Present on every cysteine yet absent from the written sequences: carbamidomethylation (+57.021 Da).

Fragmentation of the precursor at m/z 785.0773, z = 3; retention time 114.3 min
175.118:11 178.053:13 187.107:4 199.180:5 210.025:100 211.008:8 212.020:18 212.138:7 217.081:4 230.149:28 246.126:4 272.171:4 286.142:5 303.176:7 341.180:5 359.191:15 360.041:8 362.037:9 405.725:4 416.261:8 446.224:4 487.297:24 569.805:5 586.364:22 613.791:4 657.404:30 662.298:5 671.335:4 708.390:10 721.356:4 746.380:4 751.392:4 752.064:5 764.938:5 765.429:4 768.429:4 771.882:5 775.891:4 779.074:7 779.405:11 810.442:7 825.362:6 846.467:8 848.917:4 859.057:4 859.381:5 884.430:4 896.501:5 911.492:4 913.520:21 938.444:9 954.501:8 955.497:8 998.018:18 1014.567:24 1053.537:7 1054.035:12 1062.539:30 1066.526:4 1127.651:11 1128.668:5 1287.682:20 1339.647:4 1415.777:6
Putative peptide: TKESSEYLKCLTQQAVALQR [99%]
Modifications: only the fixed ones | Chemical formula: C100H169N29O34S | Error: -0.3 ppm | Matched intensity: 62% | Neutral mass: 2352.210 Da | Order not fixed by the main ion series: S5-E6
Fragment ions: {"175.118": "y1", "303.176": "y2", "416.261": "y3", "487.297": "y4", "586.364": "y5", "657.404": "y6", "913.520": "y8", "1014.567": "y9", "1127.651": "y10", "1287.682": "y11", "1415.777": "y12", "708.390": "y12²⁺", "764.938": "y13²⁺", "846.467": "y14²⁺", "954.501": "y16²⁺", "998.018": "y17²⁺", "1062.539": "y18²⁺", "751.392": "y19³⁺", "230.149": "b2", "359.191": "b3", "446.224": "b4", "662.298": "b6", "825.362": "b7", "938.444": "b8", "613.791": "b10²⁺", "1339.647": "b11", "848.917": "b14²⁺", "884.430": "b15²⁺", "768.429": "y7-NH3", "896.501": "y8-NH3", "1053.537": "y18-H2O²⁺", "1054.035": "y18-NH3²⁺", "212.138": "b2-H2O", "341.180": "b3-H2O", "779.074": "p-H2O³⁺", "779.405": "p-NH3³⁺", "217.081": "internal-ES"}

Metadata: The study covers Homo sapiens and Mus musculus. The digesting enzyme was trypsin. The mass spectrometer used for acquisition was Q Exactive.